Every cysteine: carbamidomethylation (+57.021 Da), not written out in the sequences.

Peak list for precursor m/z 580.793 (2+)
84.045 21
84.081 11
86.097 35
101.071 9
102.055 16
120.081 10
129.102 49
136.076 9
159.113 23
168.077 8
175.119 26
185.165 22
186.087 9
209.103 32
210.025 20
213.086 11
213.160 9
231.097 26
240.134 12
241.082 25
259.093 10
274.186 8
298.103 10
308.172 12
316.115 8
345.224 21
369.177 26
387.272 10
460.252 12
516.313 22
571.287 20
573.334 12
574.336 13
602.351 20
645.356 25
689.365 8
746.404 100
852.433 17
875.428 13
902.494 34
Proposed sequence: EEGVTEELVR [99%]
Modifications: none; Backbone bonds with an ion: 8 of 9; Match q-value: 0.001; Order not fixed by the main ion series: none
Fragment annotation:
84.045 21 Imm-E-H2O
84.081 11 ?
86.097 35 Imm-L/I
101.071 9 ?
102.055 16 a1+
120.081 10 ?
129.102 49 ?
136.076 9 ?
159.113 23 ?
168.077 8 ?
175.119 26 y1+
185.165 22 internal-LV-CO
186.087 9 ?
209.103 32 ?
210.025 20 ?
213.086 11 ?
213.160 9 internal-LV
231.097 26 a2+
240.134 12 ?
241.082 25 b2-H2O+
259.093 10 b2+
274.186 8 y2+
298.103 10 b3-H2O+
308.172 12 ?
316.115 8 b3+
345.224 21 ?
369.177 26 ?
387.272 10 y3+
460.252 12 ?
516.313 22 y4+
571.287 20 ?
573.334 12 ?
574.336 13 ?
602.351 20 ?
645.356 25 y5+
689.365 8 ?
746.404 100 y6+
852.433 17 ?
875.428 13 ?
902.494 34 y8+

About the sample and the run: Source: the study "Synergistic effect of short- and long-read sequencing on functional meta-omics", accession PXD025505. Proteins were proteolysed with trypsin. Acquired on Q Exactive HF.